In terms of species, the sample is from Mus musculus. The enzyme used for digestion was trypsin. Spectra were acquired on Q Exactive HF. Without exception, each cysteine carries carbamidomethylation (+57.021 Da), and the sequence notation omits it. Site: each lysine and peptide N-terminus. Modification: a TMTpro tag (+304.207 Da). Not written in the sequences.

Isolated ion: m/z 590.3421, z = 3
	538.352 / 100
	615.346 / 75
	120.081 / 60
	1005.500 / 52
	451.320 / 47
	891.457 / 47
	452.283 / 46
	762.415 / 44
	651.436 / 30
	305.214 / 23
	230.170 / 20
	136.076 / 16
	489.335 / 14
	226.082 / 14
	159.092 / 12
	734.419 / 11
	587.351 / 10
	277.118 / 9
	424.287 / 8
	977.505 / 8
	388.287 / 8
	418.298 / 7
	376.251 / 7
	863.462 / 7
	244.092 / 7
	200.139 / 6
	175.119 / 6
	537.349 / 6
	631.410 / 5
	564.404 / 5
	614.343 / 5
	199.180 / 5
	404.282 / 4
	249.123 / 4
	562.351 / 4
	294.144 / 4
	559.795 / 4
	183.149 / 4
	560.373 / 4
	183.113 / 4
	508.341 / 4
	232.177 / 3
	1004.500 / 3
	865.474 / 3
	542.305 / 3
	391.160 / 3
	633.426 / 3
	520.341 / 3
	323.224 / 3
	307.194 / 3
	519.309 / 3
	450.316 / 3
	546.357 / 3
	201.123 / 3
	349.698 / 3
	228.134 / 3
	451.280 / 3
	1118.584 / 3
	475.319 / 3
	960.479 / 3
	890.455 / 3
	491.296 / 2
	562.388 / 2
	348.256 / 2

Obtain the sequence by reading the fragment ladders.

Taking the precursor at m/z 590.3421 with its charge of 3+, we get a neutral mass of 1768.004 Da.

In the y series, reading runs from the C-terminus and begins at water plus a proton (19.018):
y1 451.320: +432.302 = K(+304.21)
y2 538.352: +87.032 = S
y3 651.436: +113.084 = L/I
MH+ exceeds the last y ion by 1117.58, corresponding to residues not identified by this step

b-ion series, N-terminus onward, starting at 1.007 (a proton):
b1 452.283: +451.276 = F with the terminal +304.21
b2 615.346: +163.063 = Y
b3 762.415: +147.069 = F
b4 891.457: +129.042 = E
b5 1005.500: +114.043 = N
b6 1118.584: +113.084 = L/I
The whole peptide (MH+ - H2O) lies 632.42 above the last b ion, matching residues not identified by this step

The peptide comes out as FYFENLLSK, calculated mass 1768.006 Da. The mass differences alone cannot distinguish L from I.

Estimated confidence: 0.99
Peak assignments: immonium F = 120.081 | immonium Y = 136.076 | int LS-H2O = 183.113 | int NL-CO = 200.139 | int LS = 201.123 | int EN-H2O = 226.082 | int NL = 228.134 | int EN = 244.092 | int FE-CO = 249.123 | int FE = 277.118 | intact tag = 305.214 | int FEN = 391.160 | a1 = 424.287 | y1 = 451.320 | b1 = 452.283 | y2-H2O = 520.341 | y2 = 538.352 | a2 = 587.351 | b2 = 615.346 | y3-H2O = 633.426 | y3 = 651.436 | a3 = 734.419 | b3 = 762.415 | a4 = 863.462 | b4 = 891.457 | a5 = 977.505 | b5 = 1005.500 | b6 = 1118.584